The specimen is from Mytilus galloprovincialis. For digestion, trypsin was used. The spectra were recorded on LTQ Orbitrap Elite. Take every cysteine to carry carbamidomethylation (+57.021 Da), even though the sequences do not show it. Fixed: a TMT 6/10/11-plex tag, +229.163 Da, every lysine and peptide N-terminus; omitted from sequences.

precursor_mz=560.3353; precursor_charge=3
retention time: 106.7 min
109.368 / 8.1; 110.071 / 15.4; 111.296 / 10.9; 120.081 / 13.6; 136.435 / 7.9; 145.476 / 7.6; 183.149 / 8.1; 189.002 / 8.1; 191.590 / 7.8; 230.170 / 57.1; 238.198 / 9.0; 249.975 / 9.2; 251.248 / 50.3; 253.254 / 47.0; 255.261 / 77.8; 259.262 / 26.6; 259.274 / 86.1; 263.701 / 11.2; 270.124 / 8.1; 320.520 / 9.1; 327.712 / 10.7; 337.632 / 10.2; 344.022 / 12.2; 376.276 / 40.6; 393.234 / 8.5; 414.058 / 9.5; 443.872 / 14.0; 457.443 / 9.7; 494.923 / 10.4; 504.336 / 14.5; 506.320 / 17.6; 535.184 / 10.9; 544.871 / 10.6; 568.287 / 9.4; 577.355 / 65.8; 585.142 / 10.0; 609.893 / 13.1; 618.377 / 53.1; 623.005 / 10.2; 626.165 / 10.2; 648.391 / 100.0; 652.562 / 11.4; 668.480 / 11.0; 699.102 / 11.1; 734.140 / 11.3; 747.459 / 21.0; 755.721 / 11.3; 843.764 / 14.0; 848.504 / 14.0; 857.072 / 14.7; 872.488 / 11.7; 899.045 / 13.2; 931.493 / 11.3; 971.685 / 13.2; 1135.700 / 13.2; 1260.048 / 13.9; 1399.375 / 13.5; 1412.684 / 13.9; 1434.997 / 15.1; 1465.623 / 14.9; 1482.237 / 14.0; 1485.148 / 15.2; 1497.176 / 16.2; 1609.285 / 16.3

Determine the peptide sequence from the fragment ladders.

Precursor: m/z 560.3353; charge: 3+; neutral mass: 1677.984 Da.

y ladder, starting at 19.018 for water plus a proton, read from the C-terminus:
y1 376.276: +357.258 = K(+229.16)
y2 504.336: +128.060 = Q
y(n) 618.377: +114.041 = tentatively N, or G + G
Last y -> MH+ (whole peptide): 1060.61 = a gap of unknown composition

The b ladder begins at 1.007 (a proton) and is read from the N-terminus:
b1 393.234: +392.227 = Y with the terminal +229.16
b2 506.320: +113.086 = L/I
b3 577.355: +71.035 = A
b4 648.391: +71.036 = A
b5 747.459: +99.068 = V
b6 848.504: +101.045 = T

Given the precursor mass, the b ion at 848.504 and the y ion at 618.377 break bonds that are 213.12 apart: perhaps G + R, or N + V (order unknown)

Putting the steps together: YLAAVT<213.12><114.041>QK. This is not a full sequence. Any L could be I.

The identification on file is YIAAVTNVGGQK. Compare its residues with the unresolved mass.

213.12: NV, 213.111 by calculation
114.041: GG, 114.043 by calculation
Whole peptide: calculated 1677.982 Da, measured 1677.984.

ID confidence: secure, 99%
Fragment annotation: 376.276: y1+, 504.336: y2+, 618.377: y4+, 393.234: b1+, 506.320: b2+, 577.355: b3+, 648.391: b4+, 747.459: b5+, 848.504: b6+, 230.170: cleaved tag